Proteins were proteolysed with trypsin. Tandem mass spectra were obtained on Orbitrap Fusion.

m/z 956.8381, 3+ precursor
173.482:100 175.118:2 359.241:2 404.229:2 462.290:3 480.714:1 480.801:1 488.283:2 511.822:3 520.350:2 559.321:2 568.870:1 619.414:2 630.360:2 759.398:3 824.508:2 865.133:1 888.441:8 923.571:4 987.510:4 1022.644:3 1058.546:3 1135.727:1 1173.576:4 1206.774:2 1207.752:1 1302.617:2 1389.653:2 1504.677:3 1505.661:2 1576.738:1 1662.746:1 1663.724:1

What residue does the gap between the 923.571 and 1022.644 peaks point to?
It works out to 99.073, which fits valine (V) (residue mass 99.068).

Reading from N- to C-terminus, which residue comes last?
That is arginine (R).

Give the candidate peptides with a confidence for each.
KQFPPILVVLASADSEDAVEEAAEALR
Conf.: very high, 99%

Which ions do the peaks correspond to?
888.44	y8
987.51	y9
1173.58	y11
923.57	b8
759.40	y7
511.82	b9++
1058.55	y10
1504.68	y14
462.29	b8++
1022.64	b9
630.36	y6
488.28	y4
824.51	b7
559.32	y5
1206.77	b11
1389.65	y13
175.12	y1
359.24	y3
1302.62	y12
520.35	int(PPILV)
619.41	int(PPILVV)
404.23	b3
1135.73	b10
1662.75	y16

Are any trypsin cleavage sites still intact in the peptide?
Cleavage was missed after K1, for a total of 1.

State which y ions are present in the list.
y1, y3, y4, y5, y6, y7, y8, y9, y10, y11, y12, y13, y14 and y16.

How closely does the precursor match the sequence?
The m/z calculates to 956.8378, so the error is +0.3 ppm.